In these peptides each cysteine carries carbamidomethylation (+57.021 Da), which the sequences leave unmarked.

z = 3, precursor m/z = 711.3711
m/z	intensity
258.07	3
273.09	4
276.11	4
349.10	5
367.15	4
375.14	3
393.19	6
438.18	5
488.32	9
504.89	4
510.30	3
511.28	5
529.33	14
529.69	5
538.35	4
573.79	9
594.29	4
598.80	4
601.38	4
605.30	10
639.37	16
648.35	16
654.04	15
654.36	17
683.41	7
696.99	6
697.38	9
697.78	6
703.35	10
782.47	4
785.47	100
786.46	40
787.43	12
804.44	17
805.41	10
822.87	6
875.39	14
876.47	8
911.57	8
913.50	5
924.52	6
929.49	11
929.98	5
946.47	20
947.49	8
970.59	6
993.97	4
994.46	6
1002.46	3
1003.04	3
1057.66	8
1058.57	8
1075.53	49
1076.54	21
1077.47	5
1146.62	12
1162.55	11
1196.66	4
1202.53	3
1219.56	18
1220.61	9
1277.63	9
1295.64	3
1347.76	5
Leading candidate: (carb)-EIYRAQAAESGKPAEIVEK
Estimated probability: 0.85
Monoisotopic mass: 2131.0909 Da
Mass error: +0.2 ppm
Order taken from the database: I2-R4, A5-Q6, P13-E15, E18-K19
Assigned peaks:
276.11,y2
375.14,y3
488.32,y4
785.47,y7
393.19,y7(2+)
913.50,y8
970.59,y9
1057.66,y10
654.36,y18(3+)
605.30,b4
804.44,b6
875.39,b7
946.47,b8
1075.53,b9
538.35,b9(2+)
1162.55,b10
1219.56,b11
1347.76,b12
822.87,b15(2+)
1202.53,b11-17
601.38,b11-18(2+)
529.33,y10(2+) or b9-18(2+)
648.35,a5 or y18-18(3+)
786.46,y7+i
805.41,b6+i
876.47,b7+i
947.49,b8+i
1076.54,b9+i
1220.61,b11+i

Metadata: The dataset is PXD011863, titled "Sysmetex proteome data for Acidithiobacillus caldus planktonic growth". Organism: Acidithiobacillus caldus. Part of a biomining project studying planktonic and mineral-attached (biofilm) cells of acidophilic bacteria during chalcopyrite bioleaching, alone or in combinations and inoculation orders. This dataset holds proteomes of planktonic Acidithiobacillus caldus cells. Sample details: material: planktonic cells. Digestion protease: trypsin. What were the spectra measured on? LTQ Orbitrap Elite. MS2 resolution: low (0.5 m/z tolerance).